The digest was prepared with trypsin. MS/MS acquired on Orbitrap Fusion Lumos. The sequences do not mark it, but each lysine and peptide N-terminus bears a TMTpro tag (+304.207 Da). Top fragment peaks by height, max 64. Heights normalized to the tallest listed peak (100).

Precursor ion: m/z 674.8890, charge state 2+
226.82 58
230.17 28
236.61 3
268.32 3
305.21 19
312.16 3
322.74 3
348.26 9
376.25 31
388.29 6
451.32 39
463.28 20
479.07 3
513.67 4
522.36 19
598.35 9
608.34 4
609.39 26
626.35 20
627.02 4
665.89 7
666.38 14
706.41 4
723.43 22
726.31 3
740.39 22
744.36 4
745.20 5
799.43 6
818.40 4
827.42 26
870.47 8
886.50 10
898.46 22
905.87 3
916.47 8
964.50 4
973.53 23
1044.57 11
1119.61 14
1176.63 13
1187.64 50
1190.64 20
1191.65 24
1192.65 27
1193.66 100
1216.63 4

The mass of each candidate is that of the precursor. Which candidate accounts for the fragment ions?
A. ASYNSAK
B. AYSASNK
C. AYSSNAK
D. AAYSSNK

Choice A, ASYNSAK. Matched b and y ion counts: 12 for A, 6 for B, 8 for C and 4 for D.

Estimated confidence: secure, 99%
Labelled peaks:
305.21 → tag ion
348.26 → a1
376.25 → b1
451.32 → y1
463.28 → b2
522.36 → y2
598.35 → a3
608.34 → b3-H2O
609.39 → y3
626.35 → b3
665.89 → precursor-H2O^2+
666.38 → precursor-NH3^2+
723.43 → y4
740.39 → b4
799.43 → a5
827.42 → b5
870.47 → a6
886.50 → y5
898.46 → b6
973.53 → y6